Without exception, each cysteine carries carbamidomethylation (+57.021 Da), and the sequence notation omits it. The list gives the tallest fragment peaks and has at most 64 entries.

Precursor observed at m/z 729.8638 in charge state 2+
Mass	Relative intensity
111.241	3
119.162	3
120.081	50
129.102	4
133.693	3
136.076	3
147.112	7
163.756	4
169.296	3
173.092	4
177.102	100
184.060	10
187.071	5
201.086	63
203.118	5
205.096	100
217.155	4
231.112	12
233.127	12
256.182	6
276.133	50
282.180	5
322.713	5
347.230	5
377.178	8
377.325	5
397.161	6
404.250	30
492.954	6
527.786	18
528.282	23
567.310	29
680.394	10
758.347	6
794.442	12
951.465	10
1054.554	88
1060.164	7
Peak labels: 147.112 [y1 +K], 347.230 [y3 +SL], 404.250 [y4 +G], 567.310 [y5 +Y], 680.394 [y6 +L], 794.442 [y7 +N], 1054.554 [y9 +PY], 527.786 [y9^2], 205.096 [b2 +GF], 276.133 [b3 +A], 129.102 [y1-H2O], 177.102 [a2], 173.092 [internal AE-CO], 201.086 [internal AE], 120.081 [immonium F], 136.076 [immonium Y]
ID: GFAEPYNLYGSLK (99%)
Theoretical neutral mass: 1457.7191 Da
Organism: Homo sapiens

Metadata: The sample analysed here came from Homo sapiens. Fragmentation: HCD.